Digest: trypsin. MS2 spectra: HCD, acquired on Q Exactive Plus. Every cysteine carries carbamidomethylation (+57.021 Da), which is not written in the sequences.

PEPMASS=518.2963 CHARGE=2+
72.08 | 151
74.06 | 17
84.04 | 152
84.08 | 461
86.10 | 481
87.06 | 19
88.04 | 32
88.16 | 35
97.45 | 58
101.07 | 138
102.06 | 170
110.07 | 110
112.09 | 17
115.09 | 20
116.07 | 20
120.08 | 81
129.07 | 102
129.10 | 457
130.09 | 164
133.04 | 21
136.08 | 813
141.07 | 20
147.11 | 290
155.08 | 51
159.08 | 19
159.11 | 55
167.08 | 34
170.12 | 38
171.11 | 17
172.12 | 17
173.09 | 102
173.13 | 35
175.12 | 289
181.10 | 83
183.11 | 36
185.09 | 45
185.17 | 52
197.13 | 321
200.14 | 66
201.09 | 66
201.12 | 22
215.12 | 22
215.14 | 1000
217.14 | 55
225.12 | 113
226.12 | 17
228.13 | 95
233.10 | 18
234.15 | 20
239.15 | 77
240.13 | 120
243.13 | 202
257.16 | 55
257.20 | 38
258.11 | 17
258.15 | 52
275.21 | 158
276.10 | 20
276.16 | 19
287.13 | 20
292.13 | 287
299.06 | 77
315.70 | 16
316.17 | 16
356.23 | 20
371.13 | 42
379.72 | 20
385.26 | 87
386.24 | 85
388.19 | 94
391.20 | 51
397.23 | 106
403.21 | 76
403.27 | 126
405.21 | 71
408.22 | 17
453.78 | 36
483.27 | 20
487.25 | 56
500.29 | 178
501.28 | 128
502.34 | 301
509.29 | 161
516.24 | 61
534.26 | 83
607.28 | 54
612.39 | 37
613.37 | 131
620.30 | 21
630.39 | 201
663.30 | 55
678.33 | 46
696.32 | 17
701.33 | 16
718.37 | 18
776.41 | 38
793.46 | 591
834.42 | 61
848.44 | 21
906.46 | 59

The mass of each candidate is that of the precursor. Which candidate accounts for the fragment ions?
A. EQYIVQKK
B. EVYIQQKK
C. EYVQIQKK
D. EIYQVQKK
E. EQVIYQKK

The answer is EIYQVQKK, option D.

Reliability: very high
Marked peaks: 72.08 -> imm. V; 84.04 -> imm. E-18; 84.08 -> imm. K-17; 86.10 -> imm. L/I; 101.07 -> imm. Q; 102.06 -> a1; 129.10 -> y1-18; 130.09 -> y1-17; 136.08 -> imm. Y; 147.11 -> y1; 200.14 -> int(QV-28); 215.14 -> a2; 225.12 -> b2-18; 228.13 -> int(QV); 243.13 -> b2; 257.16 -> int(QK); 257.20 -> y2-18; 275.21 -> y2; 292.13 -> int(YQ); 315.70 -> y5^2; 385.26 -> y3-18; 386.24 -> y3-17; 388.19 -> b3-18; 391.20 -> int(YQV); 397.23 -> y6^2; 403.27 -> y3; 405.21 -> int(IYQ); 453.78 -> y7^2; 502.34 -> y4; 509.29 -> precursor-18^2; 516.24 -> b4-18; 534.26 -> b4; 613.37 -> y5-17; 630.39 -> y5; 793.46 -> y6